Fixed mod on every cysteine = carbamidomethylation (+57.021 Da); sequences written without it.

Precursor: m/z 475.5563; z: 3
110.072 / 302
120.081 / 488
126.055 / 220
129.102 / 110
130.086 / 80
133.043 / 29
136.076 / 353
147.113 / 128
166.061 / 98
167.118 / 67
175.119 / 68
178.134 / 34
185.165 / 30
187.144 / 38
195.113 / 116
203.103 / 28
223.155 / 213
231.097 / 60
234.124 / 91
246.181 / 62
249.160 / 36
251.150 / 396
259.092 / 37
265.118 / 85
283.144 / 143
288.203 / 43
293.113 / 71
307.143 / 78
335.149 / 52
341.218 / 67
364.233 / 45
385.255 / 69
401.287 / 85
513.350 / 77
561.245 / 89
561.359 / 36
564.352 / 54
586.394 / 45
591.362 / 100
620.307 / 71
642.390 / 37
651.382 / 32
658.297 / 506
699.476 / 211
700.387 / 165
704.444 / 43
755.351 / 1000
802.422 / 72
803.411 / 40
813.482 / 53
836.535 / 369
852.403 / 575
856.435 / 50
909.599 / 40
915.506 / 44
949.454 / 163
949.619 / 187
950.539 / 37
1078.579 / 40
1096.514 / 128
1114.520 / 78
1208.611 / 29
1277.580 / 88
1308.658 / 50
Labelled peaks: {"120.081": "Imm-F", "136.076": "Imm-Y", "110.072": "Imm-H", "283.144": "a2", "147.113": "y1", "1096.514": "y9-H2O", "129.102": "y1-H2O", "1277.580": "y10", "130.086": "y1-NH3", "1114.520": "y9", "307.143": "y2", "620.307": "y5", "856.435": "y7", "133.043": "Imm-C(cam)"}
Best candidate: FYEEVHALECK [99%]
Mods: only the fixed ones
Theoretical neutral mass: 1423.6442 Da
Precursor mass error: +2.0 ppm
Intensity explained: 26%
From protein: Nucleosome assembly protein 1-like 1 (NEMVEDRAFT_v1g236778, A7RZK7)
Order taken from the database: V5-H6, A7-E9

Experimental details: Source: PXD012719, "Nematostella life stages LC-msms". Origin (species): Nematostella vectensis. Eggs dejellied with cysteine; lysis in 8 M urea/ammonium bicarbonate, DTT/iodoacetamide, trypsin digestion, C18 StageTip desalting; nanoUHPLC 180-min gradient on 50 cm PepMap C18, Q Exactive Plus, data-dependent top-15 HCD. The proteins had been digested by trypsin. Fragments with a clear isotope pattern were recalculated as singly charged ions.